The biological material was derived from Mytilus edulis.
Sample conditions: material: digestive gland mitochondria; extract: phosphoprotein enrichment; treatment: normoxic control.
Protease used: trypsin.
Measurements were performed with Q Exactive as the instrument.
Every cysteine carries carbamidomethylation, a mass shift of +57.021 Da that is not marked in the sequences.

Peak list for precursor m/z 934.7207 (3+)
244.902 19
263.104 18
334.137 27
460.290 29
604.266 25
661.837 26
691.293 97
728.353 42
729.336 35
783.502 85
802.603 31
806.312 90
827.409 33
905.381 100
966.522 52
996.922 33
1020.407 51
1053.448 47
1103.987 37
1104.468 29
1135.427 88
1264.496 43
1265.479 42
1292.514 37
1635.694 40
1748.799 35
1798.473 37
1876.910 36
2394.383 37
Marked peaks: y5 (691.293), y6 +D (806.312), y7 +V (905.381), y8 +D (1020.407), y9 +D (1135.427), y10 +E (1264.496), y13 +NEK (1635.694), y16^2 +DEL (996.922), y17^2 +L (1053.448), y18^2 +T (1103.987), y21^2 +DDM(ox) (1292.514), b3 +AFD (334.137), int. FD (263.104)
Candidate: AFDDM(ox)TLDELNEKEDDVDEEEER [very high, 99%]
Modified residues: oxidation on M5
Calculated monoisotopic mass: 2801.1345 Da
Precursor mass error: +2.0 ppm
Explained intensity: 54%
Bonds covered: 12 of 22
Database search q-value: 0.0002
Taxon: Mytilus edulis
Order taken from the database: A1-F2, D4-M5, D8-L10, N11-K13, E19-R23